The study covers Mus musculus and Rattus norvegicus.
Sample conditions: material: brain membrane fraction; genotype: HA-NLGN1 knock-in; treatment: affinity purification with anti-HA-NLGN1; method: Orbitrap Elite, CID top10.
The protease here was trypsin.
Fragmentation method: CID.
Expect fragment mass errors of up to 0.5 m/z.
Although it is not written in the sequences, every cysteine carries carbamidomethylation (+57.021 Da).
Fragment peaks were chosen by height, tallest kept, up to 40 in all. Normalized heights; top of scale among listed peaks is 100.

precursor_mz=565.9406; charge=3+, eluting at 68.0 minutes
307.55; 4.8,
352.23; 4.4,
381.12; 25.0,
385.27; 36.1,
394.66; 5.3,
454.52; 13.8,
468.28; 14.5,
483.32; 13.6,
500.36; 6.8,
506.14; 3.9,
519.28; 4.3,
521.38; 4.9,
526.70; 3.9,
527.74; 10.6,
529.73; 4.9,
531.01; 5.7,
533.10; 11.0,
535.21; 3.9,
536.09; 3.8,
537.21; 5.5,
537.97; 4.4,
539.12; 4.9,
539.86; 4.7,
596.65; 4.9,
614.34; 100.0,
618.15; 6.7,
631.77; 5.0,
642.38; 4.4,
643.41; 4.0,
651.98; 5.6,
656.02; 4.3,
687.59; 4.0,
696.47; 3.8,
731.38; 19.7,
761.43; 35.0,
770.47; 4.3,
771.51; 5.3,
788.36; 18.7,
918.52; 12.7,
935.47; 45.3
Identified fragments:
ion	m/z
y_3 +PLR	385.27
y_4 +D	500.36
y_6 +GG	614.34
y_7++ +F	381.12
y_8++ +F	454.52
y_10++ +IG	539.86
b_6	731.38
b_7 +G	788.36
b_7++	394.66
b_8 +F	935.47
b_8++	468.28
y_9++ or y_4-NH3	483.32
y_7 or b_14++	761.43
Best candidate: WTSENIGFFGGDPLR (confidence 99%)
Modifications: none
Calculated monoisotopic mass: 1694.8053 Da
Bond coverage: 7 of 14
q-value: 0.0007
Order not fixed by the main ion series: W1-N5, P13-R15